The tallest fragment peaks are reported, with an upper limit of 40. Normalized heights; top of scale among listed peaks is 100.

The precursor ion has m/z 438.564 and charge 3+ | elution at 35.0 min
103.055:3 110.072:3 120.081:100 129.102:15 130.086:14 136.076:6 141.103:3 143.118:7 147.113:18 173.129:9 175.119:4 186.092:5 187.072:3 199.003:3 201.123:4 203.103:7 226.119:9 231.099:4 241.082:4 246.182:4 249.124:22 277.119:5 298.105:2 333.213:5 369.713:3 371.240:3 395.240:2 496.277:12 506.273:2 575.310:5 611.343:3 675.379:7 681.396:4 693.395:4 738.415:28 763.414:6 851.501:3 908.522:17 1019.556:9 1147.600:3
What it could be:
  FEEGLGK[+57.0215]YSVK (confidence 0.90)
Chemical formula: C60H92N14O19
Calculated monoisotopic mass: 1312.6663 Da
Matched intensity: 73%
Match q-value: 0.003
Protein match: 34 kDa membrane antigen (tpd, A0A0B7H054)
Precursor neutral mass: 1312.670 Da
Residues whose order the peaks leave open: F1-E2
Fragment assignments:
ion	m/z
y1	147.113
y2	246.182
y3	333.213
y4	496.277
y5	681.396
y6	738.415
y6(2+)	369.713
y7	851.501
y8	908.522
b2	277.119
y1-H2O	129.102
y1-NH3	130.086
y9-H2O	1019.556
a2	249.124
int. EG	187.072
imm. F	120.081
imm. Y	136.076

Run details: Recorded for this sample: organism: Treponema phagedenis; material: cell pellet. The digesting enzyme was trypsin. Instrument of acquisition: Q Exactive.